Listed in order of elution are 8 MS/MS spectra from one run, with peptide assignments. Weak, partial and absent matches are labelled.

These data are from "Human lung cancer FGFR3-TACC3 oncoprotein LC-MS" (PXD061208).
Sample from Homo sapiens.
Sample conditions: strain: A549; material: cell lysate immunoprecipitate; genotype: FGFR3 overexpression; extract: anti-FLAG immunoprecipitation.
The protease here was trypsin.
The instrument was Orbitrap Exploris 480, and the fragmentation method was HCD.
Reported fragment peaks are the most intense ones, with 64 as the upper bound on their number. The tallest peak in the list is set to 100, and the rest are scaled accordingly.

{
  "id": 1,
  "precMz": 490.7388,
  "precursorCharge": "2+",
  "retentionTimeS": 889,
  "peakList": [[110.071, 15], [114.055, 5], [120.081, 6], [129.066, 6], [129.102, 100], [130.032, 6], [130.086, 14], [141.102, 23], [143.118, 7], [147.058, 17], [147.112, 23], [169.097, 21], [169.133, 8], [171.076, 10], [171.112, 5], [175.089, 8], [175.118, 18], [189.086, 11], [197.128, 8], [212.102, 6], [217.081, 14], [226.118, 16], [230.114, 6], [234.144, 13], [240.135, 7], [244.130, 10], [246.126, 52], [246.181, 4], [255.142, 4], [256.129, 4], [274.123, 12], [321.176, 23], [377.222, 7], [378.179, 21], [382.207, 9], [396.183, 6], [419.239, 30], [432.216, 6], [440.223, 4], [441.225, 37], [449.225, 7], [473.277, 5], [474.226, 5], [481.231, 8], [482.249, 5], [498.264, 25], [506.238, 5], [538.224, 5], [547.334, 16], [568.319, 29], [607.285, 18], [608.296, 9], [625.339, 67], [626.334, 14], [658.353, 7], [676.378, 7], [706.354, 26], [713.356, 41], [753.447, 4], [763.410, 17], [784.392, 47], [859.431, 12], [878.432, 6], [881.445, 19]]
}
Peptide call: C[+71.0371]VVTQC[+71.0371]GK at M+1
Estimated probability: 85%
Source protein: Histone-lysine N-methyltransferase NSD2 (NSD2, O96028)
Peak identities: 129.102 is y1-H2O | 130.086 is y1-NH3 | 147.058 is a1 | 147.112 is y1 | 246.126 is a2 | 274.123 is b2 | 378.179 is y3 | 481.231 is p-H2O^2 | 506.238 is y4 | 607.285 is y5 | 706.354 is y6

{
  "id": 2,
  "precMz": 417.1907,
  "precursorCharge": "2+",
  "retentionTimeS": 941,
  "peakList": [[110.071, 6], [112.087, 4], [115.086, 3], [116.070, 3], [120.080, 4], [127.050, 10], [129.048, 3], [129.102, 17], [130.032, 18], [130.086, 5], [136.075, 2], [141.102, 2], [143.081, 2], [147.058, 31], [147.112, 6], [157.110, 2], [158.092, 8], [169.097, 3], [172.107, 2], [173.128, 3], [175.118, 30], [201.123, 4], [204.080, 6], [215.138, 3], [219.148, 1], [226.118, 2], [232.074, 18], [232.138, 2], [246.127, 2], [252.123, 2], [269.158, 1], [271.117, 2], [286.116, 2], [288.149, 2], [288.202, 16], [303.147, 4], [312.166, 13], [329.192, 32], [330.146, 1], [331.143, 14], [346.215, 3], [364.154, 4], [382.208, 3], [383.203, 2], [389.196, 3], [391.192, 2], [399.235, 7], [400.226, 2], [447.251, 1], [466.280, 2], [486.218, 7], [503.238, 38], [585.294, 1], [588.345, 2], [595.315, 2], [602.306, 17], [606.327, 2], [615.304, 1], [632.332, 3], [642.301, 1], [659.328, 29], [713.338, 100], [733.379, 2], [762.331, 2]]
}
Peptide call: C[+71.0371]GVC[+71.0371]PGR
Estimated probability: 90%
Source protein: Large ribosomal subunit protein eL34 (RPL34, P49207)
Peak identities: 112.087 is immonium R-NH3 | 147.058 is a1 | 157.110 is y1-H2O | 158.092 is y1-NH3 | 175.118 is y1 | 204.080 is a2 | 232.074 is b2 | 232.138 is y2 | 252.123 is y4^2 | 303.147 is a3 | 312.166 is y3-NH3 | 329.192 is y3 | 331.143 is b3 | 503.238 is y4 | 602.306 is y5 | 642.301 is y6-NH3 | 659.328 is y6

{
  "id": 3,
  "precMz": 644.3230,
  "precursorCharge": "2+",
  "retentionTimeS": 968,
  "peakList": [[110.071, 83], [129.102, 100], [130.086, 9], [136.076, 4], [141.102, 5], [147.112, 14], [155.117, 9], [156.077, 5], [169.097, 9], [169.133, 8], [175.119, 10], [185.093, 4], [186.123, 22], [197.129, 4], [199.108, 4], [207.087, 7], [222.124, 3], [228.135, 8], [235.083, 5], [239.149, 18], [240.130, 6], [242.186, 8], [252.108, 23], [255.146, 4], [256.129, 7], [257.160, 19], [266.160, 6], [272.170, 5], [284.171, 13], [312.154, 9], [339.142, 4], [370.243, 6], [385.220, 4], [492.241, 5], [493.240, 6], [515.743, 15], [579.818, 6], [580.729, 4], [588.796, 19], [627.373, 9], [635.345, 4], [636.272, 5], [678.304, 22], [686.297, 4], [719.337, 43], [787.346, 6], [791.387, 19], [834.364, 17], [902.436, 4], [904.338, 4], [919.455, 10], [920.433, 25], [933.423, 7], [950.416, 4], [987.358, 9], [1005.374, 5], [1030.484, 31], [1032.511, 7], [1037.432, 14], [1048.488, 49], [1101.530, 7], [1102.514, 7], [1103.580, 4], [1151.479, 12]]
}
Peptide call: GKAPVDPEC[+71.0371]TAK at M+1
Estimated probability: 90%
Source protein: Poly [ADP-ribose] polymerase 2 (PARP2, Q9UGN5)
Peak identities: 129.102 is y1-H2O | 130.086 is y1-NH3 | 147.112 is y1 | 169.097 is b2-NH3 | 186.123 is b2 | 239.149 is b3-H2O | 240.130 is b3-NH3 | 257.160 is b3 | 312.154 is internal-PVD | 493.240 is y4 | 515.743 is y9^2 | 719.337 is y6 | 834.364 is y7 | 933.423 is y8 | 1030.484 is y9 | 1101.530 is y10

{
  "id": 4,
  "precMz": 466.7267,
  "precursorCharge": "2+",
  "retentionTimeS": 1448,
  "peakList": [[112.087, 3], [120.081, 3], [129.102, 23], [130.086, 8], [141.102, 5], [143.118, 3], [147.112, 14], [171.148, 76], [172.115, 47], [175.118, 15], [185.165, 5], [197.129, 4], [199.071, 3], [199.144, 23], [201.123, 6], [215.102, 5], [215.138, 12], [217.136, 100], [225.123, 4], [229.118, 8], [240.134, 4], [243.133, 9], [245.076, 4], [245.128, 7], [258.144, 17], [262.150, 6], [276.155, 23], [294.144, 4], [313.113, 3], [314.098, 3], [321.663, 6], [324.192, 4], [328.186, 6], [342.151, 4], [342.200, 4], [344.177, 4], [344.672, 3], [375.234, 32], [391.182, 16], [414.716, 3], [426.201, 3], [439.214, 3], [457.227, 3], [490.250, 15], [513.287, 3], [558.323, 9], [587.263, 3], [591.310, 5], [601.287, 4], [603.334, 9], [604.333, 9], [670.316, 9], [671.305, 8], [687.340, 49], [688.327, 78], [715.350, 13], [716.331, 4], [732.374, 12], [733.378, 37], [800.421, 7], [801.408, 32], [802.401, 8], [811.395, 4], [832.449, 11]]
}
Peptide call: MIN(-nh3)TDLSR
Estimated probability: 75%
Peak identities: 112.087 is immonium R-NH3 | 175.118 is y1 | 217.136 is a2 | 245.128 is b2 | 262.150 is y2 | 314.098 is internal-N(-nh3)TD | 342.151 is b3 | 375.234 is y3 | 591.310 is y5 | 670.316 is y6-H2O | 671.305 is b6 | 688.327 is y6 | 801.408 is y7

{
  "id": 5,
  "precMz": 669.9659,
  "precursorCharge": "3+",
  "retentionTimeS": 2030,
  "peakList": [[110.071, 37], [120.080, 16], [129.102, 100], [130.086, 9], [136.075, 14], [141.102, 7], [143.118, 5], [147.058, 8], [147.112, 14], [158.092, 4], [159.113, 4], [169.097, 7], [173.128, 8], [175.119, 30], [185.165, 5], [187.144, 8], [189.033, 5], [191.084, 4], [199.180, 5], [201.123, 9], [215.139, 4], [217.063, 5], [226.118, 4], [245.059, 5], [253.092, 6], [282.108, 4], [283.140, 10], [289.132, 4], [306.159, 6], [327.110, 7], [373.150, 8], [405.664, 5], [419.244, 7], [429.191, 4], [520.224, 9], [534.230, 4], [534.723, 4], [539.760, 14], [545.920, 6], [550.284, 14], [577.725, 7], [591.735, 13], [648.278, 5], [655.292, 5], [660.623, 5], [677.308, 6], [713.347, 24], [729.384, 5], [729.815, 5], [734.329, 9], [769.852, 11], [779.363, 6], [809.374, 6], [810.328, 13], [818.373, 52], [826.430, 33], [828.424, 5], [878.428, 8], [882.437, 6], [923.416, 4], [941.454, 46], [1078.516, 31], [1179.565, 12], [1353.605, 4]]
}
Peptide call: M[+15.9949]D[-18.0106]KPANC[+71.0371]THDLYMIMR
Estimated probability: 40%
Peak identities: 110.071 is immonium H | 136.075 is immonium Y | 141.102 is internal-PA-CO | 158.092 is y1-NH3 | 169.097 is internal-PA | 175.119 is y1 | 217.063 is a2 | 226.118 is internal-D[-18.0106]K | 245.059 is b2 | 253.092 is internal-HD | 283.140 is internal-PAN | 289.132 is y2-NH3 | 306.159 is y2 | 373.150 is b3 | 419.244 is y3 | 534.230 is b9^2 | 539.760 is y8^2 | 545.920 is y13^3 | 550.284 is y4 | 591.735 is b10^2 | 648.278 is b11^2 | 655.292 is b6 | 677.308 is y10^2 | 713.347 is y5 | 729.815 is b12^2 | 734.329 is y11^2 | 769.852 is y12^2 | 809.374 is y13-H2O^2 | 818.373 is y13^2 | 826.430 is y6 | 941.454 is y7 | 1078.516 is y8 | 1179.565 is y9 | 1353.605 is y10

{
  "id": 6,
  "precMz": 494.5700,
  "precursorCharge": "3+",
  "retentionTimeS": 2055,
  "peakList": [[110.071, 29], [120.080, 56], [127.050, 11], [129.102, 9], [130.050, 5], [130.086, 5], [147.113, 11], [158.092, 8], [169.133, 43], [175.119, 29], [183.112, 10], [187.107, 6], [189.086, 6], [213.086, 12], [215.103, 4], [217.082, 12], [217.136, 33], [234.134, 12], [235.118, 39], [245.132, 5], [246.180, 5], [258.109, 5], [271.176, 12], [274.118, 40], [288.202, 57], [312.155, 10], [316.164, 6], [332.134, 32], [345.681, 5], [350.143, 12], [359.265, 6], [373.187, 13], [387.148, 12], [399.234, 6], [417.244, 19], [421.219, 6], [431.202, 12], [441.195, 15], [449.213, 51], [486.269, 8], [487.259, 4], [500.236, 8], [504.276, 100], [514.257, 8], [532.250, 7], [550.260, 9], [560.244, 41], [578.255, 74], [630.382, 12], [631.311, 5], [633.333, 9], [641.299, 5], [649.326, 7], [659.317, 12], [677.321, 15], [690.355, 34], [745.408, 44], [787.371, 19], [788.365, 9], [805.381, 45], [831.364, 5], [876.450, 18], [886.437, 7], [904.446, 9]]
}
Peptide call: HPDVEVDGFS(-h2o)ELR
Estimated probability: 35%
Alternative assignments: HPDVEVD(-h2o)GFSELR (prob. 5%)
Peak identities under the best match: 110.071 is immonium H | 120.080 is immonium F | 158.092 is y1-NH3 | 175.119 is y1 | 187.107 is internal-DV-CO | 213.086 is internal-PD | 215.103 is internal-DV | 235.118 is b2 | 271.176 is y2-NH3 | 274.118 is internal-GFS(-h2o) | 288.202 is y2 | 312.155 is internal-PDV | 332.134 is b3-H2O | 345.681 is y6^2 | 350.143 is b3 | 399.234 is y3-H2O | 417.244 is y3 | 421.219 is a4 | 431.202 is b4-H2O | 441.195 is internal-PDVE | 449.213 is b4 | 486.269 is y4 | 550.260 is a5 | 560.244 is b5-H2O | 578.255 is b5 | 633.333 is y5 | 649.326 is a6 | 659.317 is b6-H2O | 677.321 is b6 | 690.355 is y6 | 787.371 is y7-H2O | 805.381 is y7 | 831.364 is b8-H2O | 886.437 is y8-H2O | 904.446 is y8

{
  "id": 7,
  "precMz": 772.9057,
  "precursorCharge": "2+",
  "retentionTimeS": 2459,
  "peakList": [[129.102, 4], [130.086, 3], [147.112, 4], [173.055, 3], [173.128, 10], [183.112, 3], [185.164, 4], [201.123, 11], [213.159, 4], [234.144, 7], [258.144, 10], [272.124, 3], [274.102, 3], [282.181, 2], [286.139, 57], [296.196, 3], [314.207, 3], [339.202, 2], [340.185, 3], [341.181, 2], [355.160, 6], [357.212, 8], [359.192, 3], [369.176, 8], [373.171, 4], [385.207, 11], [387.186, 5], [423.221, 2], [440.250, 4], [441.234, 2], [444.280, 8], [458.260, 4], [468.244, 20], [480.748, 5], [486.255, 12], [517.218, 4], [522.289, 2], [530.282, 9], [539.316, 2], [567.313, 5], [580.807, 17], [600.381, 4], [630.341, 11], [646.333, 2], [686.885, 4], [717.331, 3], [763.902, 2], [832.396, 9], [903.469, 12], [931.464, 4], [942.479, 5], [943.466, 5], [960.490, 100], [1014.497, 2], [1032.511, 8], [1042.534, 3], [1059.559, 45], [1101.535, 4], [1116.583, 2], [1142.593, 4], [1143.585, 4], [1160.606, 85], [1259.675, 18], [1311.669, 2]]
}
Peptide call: GDIVTVGEC[+71.0371]RPLSK
Estimated probability: 90%
Source protein: Small ribosomal subunit protein uS17 (RPS11, P62280)
Peak identities: 129.102 is y1-H2O | 130.086 is y1-NH3 | 147.112 is y1 | 173.055 is b2 | 173.128 is internal-VT-CO | 183.112 is internal-VT-H2O | 185.164 is internal-IV-CO | 201.123 is internal-VT | 213.159 is internal-IV | 234.144 is y2 | 258.144 is a3 | 286.139 is b3 | 296.196 is internal-IVT-H2O | 314.207 is internal-IVT | 357.212 is a4 | 385.207 is b4 | 387.186 is internal-TVGE | 444.280 is y4 | 458.260 is a5 | 468.244 is b5-H2O | 480.748 is y8^2 | 486.255 is b5 | 517.218 is internal-GEC[+71.0371]R | 530.282 is y9^2 | 567.313 is b6-H2O | 580.807 is y10^2 | 600.381 is y5 | 630.341 is y11^2 | 686.885 is y12^2 | 763.902 is p-H2O^2 | 903.469 is y7 | 942.479 is y8-H2O | 943.466 is y8-NH3 | 960.490 is y8 | 1042.534 is y9-NH3 | 1059.559 is y9 | 1101.535 is b10 | 1142.593 is y10-H2O | 1143.585 is y10-NH3 | 1160.606 is y10 | 1259.675 is y11 | 1311.669 is b12

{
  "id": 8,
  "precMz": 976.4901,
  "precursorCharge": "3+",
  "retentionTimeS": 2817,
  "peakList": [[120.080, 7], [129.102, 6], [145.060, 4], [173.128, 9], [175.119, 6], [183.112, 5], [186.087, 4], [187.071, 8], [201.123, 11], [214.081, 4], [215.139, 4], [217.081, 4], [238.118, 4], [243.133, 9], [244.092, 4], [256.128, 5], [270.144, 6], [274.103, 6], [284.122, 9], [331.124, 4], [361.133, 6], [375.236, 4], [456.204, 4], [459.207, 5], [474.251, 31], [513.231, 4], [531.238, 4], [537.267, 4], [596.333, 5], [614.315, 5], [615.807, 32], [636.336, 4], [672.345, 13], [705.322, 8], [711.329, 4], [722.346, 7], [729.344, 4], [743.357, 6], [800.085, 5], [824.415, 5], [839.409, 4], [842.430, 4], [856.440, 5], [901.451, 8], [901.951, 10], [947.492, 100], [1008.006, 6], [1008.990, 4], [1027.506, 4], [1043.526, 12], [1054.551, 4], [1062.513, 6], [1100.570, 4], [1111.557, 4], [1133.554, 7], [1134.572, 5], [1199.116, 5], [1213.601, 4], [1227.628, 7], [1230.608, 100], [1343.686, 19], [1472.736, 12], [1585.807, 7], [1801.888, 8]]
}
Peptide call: LSSGEGPTLANVSELELPADPKW(diox)ELSR
Estimated probability: 85%
Elemental formula: C127H203N33O46 | Calculated mass: 2926.4560 Da | Explained intensity: 88% | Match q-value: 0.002 | Source protein: Fibroblast growth factor receptor 3 (FGFR3, P22607) | Order not shown by the fragments: L1-S2, S3-E5, P7-T8, P21-K22, W23-E24, L25-S26
Peak identities: 145.060 is internal-SG | 173.128 is a2 | 175.119 is y1 | 183.112 is b2-H2O | 186.087 is internal-AN | 187.071 is internal-GE | 201.123 is b2 | 215.139 is internal-TL | 217.081 is internal-SE | 238.118 is internal-GPT-H2O | 243.133 is internal-EL | 244.092 is internal-GEG | 256.128 is internal-GPT | 270.144 is b3-H2O | 274.103 is internal-SGE | 284.122 is internal-EGP | 331.124 is internal-SGEG | 361.133 is internal-SSGE | 375.236 is y3 | 456.204 is b5-H2O | 459.207 is internal-SELE | 474.251 is y7^2 | 513.231 is b6-H2O | 531.238 is b6 | 615.807 is y10^2 | 672.345 is y11^2 | 705.322 is y5-NH3 | 711.329 is b8-H2O | 722.346 is y5 | 729.344 is b8 | 824.415 is b9-H2O | 842.430 is b9 | 901.451 is y15^2 | 901.951 is y15^2 M+1 | 947.492 is y7 | 1008.006 is y17^2 | 1027.506 is b11 | 1043.526 is y18^2 | 1062.513 is y8 | 1133.554 is y9 | 1199.116 is y21^2 | 1213.601 is b13 | 1227.628 is y22^2 | 1230.608 is y10 | 1343.686 is y11 | 1472.736 is y12 | 1585.807 is y13 | 1801.888 is y15